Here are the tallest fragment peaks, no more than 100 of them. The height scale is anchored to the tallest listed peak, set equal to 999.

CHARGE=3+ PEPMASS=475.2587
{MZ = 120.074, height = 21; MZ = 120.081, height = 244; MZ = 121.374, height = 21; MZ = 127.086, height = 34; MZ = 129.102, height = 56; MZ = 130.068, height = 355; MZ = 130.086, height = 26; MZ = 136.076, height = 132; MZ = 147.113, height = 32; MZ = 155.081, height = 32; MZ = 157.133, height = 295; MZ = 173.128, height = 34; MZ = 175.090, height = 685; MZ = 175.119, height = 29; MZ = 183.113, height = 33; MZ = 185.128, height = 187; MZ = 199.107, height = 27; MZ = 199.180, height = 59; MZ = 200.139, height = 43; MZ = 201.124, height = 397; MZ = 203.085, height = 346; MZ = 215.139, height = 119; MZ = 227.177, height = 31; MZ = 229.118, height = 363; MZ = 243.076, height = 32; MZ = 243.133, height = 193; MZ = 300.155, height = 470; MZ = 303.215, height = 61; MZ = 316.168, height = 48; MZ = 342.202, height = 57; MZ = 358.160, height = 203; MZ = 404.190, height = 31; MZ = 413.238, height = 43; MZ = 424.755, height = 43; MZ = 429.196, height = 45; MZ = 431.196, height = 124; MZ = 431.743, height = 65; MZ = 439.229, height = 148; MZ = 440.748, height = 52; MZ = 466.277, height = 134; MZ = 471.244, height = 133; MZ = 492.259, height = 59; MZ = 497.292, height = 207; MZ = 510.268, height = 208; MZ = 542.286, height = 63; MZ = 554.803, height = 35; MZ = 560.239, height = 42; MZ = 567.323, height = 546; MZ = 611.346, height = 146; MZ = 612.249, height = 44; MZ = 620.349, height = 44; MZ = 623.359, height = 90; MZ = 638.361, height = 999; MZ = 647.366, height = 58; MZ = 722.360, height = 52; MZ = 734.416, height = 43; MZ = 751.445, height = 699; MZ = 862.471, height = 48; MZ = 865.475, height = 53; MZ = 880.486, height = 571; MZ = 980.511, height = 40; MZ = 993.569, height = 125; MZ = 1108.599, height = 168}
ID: MALDIEIATYRK (0.99)
Modifications: none
Monoisotopic mass: 1422.7541 Da
Error: +0.1 ppm
Intensity explained: 81%
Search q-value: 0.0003
Neutral mass: 1422.754 Da
Annotation: 638.36 = y5; 751.45 = y6; 175.09 = a2; 880.49 = y7; 567.32 = y4; 300.16 = int. ALD; 201.12 = int. LD-CO; 229.12 = int. LD; 203.09 = b2; 157.13 = int. AL-CO; 497.29 = y8^2; 358.16 = int. DIE; 243.13 = int. IE; 185.13 = int. AL; 1108.60 = y9; 611.35 = y10^2; 466.28 = y3; 471.24 = int. LDIE; 136.08 = Y immonium; 993.57 = y8; 431.20 = b4; 215.14 = int. IE-CO; 431.74 = y7-H2O^2; 303.22 = y2; 492.26 = int. ATYR; 342.20 = int. LDI; 129.10 = y1-H2O; 440.75 = y7^2; 862.47 = y7-H2O; 316.17 = b3; 620.35 = y5-H2O; 413.24 = int. ALDI; 734.42 = y6-NH3; 554.80 = y9^2; 147.11 = y1; 130.09 = y1-NH3

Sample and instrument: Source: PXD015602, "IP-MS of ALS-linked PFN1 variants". The sample comes from Homo sapiens. Experimental condition: extract: immunoprecipitation of PFN1. The proteins had been digested by trypsin. Acquired on Q Exactive with HCD.